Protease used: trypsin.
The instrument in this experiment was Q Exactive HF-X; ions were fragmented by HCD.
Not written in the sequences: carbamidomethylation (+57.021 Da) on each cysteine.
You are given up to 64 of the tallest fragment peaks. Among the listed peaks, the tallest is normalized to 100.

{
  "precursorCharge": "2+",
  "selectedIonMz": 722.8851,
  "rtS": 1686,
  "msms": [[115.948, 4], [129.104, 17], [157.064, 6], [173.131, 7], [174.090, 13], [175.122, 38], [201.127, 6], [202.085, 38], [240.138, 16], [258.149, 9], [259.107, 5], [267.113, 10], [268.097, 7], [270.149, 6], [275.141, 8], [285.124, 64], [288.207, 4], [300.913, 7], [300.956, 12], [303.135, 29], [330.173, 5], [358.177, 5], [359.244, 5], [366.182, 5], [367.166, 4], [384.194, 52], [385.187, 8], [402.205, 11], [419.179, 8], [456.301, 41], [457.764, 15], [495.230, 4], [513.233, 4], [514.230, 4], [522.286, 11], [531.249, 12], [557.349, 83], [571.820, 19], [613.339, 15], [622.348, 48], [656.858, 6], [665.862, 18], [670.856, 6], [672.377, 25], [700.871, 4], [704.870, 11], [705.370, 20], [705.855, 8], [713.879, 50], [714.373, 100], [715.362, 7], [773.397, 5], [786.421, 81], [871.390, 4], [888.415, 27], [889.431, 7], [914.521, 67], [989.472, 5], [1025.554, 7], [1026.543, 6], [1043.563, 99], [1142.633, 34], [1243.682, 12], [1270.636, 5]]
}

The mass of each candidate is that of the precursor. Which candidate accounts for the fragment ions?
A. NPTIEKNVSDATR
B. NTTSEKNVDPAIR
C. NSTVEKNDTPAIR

C
b and y ions matched: 3 for A, 8 for B and 23 for C.

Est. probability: 0.99
Peaks accounted for:
* 173.131 = int TV-CO
* 174.090 = a2
* 175.122 = y1
* 201.127 = int TV
* 202.085 = b2
* 240.138 = int EK-H2O
* 258.149 = int EK
* 270.149 = int TPA
* 275.141 = a3
* 285.124 = b3-H2O
* 288.207 = y2
* 303.135 = b3
* 330.173 = b6^2+
* 358.177 = int KND
* 359.244 = y3
* 384.194 = b4-H2O
* 402.205 = b4
* 456.301 = y4
* 457.764 = y8^2+
* 513.233 = b5-H2O
* 522.286 = y9^2+
* 531.249 = b5
* 557.349 = y5
* 571.820 = y10^2+
* 613.339 = y11-H2O^2+
* 622.348 = y11^2+
* 656.858 = y12-H2O^2+
* 665.862 = y12^2+
* 672.377 = y6
* 713.879 = prec-H2O^2+
* 714.373 = prec-NH3^2+
* 773.397 = b7
* 786.421 = y7
* 871.390 = b8-NH3
* 888.415 = b8
* 914.521 = y8
* 989.472 = b9
* 1025.554 = y9-H2O
* 1026.543 = y9-NH3
* 1043.563 = y9
* 1142.633 = y10
* 1243.682 = y11
* 1270.636 = b12